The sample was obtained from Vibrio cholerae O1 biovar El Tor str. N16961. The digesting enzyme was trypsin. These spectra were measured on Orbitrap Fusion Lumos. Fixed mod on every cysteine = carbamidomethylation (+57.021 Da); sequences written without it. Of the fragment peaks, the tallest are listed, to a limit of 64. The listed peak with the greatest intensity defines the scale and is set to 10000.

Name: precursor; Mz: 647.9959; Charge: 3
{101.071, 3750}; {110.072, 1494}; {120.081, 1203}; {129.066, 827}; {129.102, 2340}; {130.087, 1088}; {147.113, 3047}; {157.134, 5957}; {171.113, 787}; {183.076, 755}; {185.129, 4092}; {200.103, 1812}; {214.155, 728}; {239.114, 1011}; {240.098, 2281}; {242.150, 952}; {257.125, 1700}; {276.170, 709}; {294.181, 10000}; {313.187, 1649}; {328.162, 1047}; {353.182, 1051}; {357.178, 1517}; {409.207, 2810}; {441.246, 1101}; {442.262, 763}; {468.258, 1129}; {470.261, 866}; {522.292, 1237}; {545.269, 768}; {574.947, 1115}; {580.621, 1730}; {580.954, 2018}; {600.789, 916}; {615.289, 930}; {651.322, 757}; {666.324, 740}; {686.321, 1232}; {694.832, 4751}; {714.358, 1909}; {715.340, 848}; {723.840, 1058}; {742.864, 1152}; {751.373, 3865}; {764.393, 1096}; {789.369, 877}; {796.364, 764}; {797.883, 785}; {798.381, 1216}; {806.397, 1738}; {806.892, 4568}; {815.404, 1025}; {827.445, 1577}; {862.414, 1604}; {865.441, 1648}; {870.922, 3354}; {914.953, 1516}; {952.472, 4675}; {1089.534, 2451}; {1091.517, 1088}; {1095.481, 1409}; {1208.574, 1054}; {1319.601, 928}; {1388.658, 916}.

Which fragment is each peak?
101.071 [imm Q]; 110.072 [imm H]; 120.081 [imm F]; 129.102 [y(1)-H2O]; 130.087 [y(1)-NH3]; 147.113 [y(1)]; 157.134 [a(2)]; 171.113 [internal LG]; 185.129 [b(2)]; 200.103 [internal AQ]; 214.155 [internal QL-CO]; 242.150 [internal QL]; 257.125 [internal QQ]; 276.170 [y(2)-H2O]; 294.181 [y(2)]; 313.187 [b(3)]; 328.162 [internal AQQ]; 357.178 [internal QLD]; 409.207 [y(3)]; 441.246 [b(4)]; 522.292 [y(4)]; 545.269 [y(9)(2+)]; 600.789 [y(10)-NH3(2+)]; 666.324 [y(11)(2+)]; 686.321 [y(12)-NH3(2+)]; 694.832 [y(12)(2+)]; 742.864 [y(13)-NH3(2+)]; 751.373 [y(13)(2+)]; 764.393 [y(6)]; 806.397 [y(14)-H2O(2+)]; 806.892 [y(14)-NH3(2+)]; 815.404 [y(14)(2+)]; 865.441 [y(7)]; 870.922 [y(15)-NH3(2+)]; 914.953 [y(16)(2+)]; 952.472 [y(8)]; 1089.534 [y(9)]; 1388.658 [y(12)]

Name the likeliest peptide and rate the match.
- LAQQLGNQHSTNQLDFK - 0.99

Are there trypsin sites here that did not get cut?
None were missed.

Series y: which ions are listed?
y1, y2, y3, y4, y6, y7, y8, y9, y11, y12, y13, y14 and y16.

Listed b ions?
b2, b3 and b4.

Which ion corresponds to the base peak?
m/z: 294.181 | Ion: y(2) | Description: the last 2 residues (FK), charge 1+